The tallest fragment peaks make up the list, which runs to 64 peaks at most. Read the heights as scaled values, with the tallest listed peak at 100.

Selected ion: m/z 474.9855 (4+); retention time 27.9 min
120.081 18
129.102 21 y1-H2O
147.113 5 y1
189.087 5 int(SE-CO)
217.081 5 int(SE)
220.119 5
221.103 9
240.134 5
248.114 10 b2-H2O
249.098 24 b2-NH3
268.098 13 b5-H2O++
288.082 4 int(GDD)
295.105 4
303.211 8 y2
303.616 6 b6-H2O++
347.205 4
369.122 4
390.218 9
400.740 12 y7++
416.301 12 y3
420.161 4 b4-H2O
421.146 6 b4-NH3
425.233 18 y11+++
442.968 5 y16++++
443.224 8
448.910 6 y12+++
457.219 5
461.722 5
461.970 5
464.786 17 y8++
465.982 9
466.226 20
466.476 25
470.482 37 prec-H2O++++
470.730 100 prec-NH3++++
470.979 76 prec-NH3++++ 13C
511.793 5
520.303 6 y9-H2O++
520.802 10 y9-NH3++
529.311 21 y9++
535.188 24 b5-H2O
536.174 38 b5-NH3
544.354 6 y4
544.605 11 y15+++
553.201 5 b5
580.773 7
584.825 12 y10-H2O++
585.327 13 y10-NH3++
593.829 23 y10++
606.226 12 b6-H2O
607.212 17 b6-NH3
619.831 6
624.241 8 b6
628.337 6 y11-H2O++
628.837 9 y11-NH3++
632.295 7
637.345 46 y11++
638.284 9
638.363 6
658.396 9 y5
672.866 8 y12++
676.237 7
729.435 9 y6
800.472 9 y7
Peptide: QHGDDASEEKAANQIRK 0.99
Formula: C76H125N27O30 | Theoretical neutral mass: 1895.9086 Da | Error: +2.3 ppm | Cleavages seen: 14 of 16 | Taxon: Homo sapiens | Neutral mass: 1895.913 Da | Stretches of unproven order: G3-D5

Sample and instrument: Taxonomy: Homo sapiens. For digestion, trypsin was used. Fragment ions were generated by HCD.